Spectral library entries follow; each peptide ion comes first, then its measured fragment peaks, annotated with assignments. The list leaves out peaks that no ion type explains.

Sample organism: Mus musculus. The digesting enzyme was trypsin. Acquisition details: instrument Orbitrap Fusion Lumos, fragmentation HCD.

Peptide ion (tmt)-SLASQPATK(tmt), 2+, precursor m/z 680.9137
230.170 56 (intact tag) | 289.208 12 (a1) | 317.202 28 (b1) | 376.276 25 (y1) | 402.292 9 (a2) | 430.286 27 (b2) | 473.329 9 (a3) | 477.324 16 (y2) |
501.324 30 (b3) | 548.362 7 (y3) | 560.361 6 (a4) | 570.346 5 (b4-18) | 588.356 26 (b4) | 645.413 100 (y4) | 671.908 8 (parent-18^2) | 672.401 8 (parent-17^2) |
688.419 19 (a5) | 698.403 14 (b5-18) | 716.414 43 (b5) | 756.445 10 (y5-17) | 773.471 7 (y5) | 856.509 4 (a7) | 860.503 24 (y6) | 884.504 8 (b7) |
931.541 21 (y7) | 985.550 7 (b8) | 1044.624 11 (y8)
Match confidence: secure, 99%

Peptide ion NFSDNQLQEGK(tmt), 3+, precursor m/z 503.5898
120.081 24 (immonium F) | 203.066 5 (int. SD) | 217.152 3 (y2^2) | 230.077 3 (int. DN) | 230.170 23 (intact tag) | 234.124 44 (a2) | 242.150 4 (int. QL) | 243.109 8 (int. NQ) |
245.092 8 (b2-17) | 262.119 19 (b2) | 299.099 4 (int. SDN-18) | 317.109 7 (int. SDN) | 332.124 4 (b3-17) | 336.698 10 (y4-18^2) | 349.151 5 (b3) | 358.137 4 (int. DNQ) |
376.276 28 (y1) | 433.298 100 (y2) | 445.168 8 (int. SDNQ) | 464.178 11 (b4) | 544.330 14 (y3-18) | 560.210 3 (b5-18) | 561.194 5 (b5-17) | 562.340 88 (y3) |
578.221 8 (b5) | 672.388 9 (y4-18) | 673.372 39 (y4-17) | 689.253 10 (b6-17) | 690.399 42 (y4) | 706.279 12 (b6) | 803.482 10 (y5)
Match confidence: secure, 99%

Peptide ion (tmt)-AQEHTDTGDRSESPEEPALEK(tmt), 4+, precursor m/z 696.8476
141.102 21 (int. PA-28) | 169.097 26 (int. PA) | 227.102 15 (int. PE) | 230.170 52 (intact tag) | 301.207 13 (b1) | 348.187 21 (b4^2) | 356.145 11 (int. PEE) | 376.276 85 (y1) |
393.750 15 (y5^2) | 398.711 10 (b5^2) | 429.266 19 (b2) | 456.225 15 (b6^2) | 487.308 16 (y2-18) | 505.318 99 (y2) | 530.313 17 (a3) | 558.308 55 (b3) |
618.402 100 (y3) | 623.951 11 (b15^3) | 666.966 9 (b16^3) | 689.439 70 (y4) | 778.860 22 (b12^2) | 786.492 78 (y5) | 813.370 23 (b13-18^2) | 822.376 26 (b13^2) |
822.877 33 (b13^2 isotope) | 911.441 28 (b6) | 926.918 10 (b15-17^2) | 935.423 56 (b15^2) | 990.939 14 (b16-18^2) | 999.944 48 (b16^2) | 1000.445 74 (b16^2 isotope) | 1083.989 9 (b18^2)
Match confidence: secure, 99%

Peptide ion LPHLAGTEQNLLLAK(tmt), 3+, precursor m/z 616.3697
223.155 6 (int. HL-28) | 230.170 38 (intact tag) | 235.119 12 (int. PH) | 243.108 6 (int. QN) | 251.150 9 (int. HL) | 348.203 11 (b3) | 376.276 100 (y1) | 447.313 93 (y2) |
461.286 9 (b4) | 522.759 5 (b10-17^2) | 531.272 6 (b10^2) | 532.324 11 (b5) | 560.397 95 (y3) | 589.345 5 (b6) | 672.383 5 (b7-18) | 673.480 51 (y4) |
690.393 7 (b7) | 801.422 8 (b8-18) | 819.435 16 (b8) | 947.493 22 (b9) | 1043.523 6 (b10-18) | 1061.536 33 (b10) | 1174.618 11 (b11)
Match confidence: secure, 99%